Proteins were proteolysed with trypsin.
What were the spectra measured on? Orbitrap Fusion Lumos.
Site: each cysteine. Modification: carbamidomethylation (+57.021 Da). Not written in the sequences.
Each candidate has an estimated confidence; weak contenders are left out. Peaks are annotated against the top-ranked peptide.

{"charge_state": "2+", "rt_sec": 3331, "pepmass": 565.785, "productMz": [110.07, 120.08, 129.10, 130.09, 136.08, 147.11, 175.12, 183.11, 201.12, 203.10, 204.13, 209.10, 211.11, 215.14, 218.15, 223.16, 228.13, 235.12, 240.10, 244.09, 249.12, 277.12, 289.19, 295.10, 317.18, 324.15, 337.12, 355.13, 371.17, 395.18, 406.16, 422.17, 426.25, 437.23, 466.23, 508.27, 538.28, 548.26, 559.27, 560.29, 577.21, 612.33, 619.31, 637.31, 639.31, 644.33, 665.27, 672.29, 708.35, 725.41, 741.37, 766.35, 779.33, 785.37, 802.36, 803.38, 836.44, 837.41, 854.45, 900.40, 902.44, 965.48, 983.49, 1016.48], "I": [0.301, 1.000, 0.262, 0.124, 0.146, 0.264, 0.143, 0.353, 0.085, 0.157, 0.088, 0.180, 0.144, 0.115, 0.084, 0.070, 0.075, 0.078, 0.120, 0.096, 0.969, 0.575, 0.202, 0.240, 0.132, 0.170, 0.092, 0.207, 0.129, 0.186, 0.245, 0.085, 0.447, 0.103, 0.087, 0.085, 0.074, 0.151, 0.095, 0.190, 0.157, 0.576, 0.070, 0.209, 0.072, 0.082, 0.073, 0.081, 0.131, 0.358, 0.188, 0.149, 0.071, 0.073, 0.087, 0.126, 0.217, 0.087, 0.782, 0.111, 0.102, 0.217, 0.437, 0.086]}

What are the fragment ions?
110.07 imm(H) | 120.08 imm(F) | 129.10 y1-H2O | 130.09 y1-NH3 | 147.11 y1 | 201.12 y2-NH3 | 209.10 internal HA | 218.15 y2 | 249.12 a2 | 277.12 b2 | 289.19 y3 | 324.15 internal WH | 395.18 internal WHA | 406.16 b3 | 426.25 y4 | 437.23 internal IWH | 508.27 internal IWHA | 612.33 y5 | 725.41 y6 | 836.44 y7-H2O | 854.45 y7 | 965.48 y8-H2O | 983.49 y8

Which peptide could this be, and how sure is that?
FEEIWHAAK
Conf.: firm

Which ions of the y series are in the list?
y1, y2, y3, y4, y5, y6, y7 and y8.

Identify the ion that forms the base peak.
m/z 120.08 is labelled imm(F), which refers to the immonium ion of phenylalanine.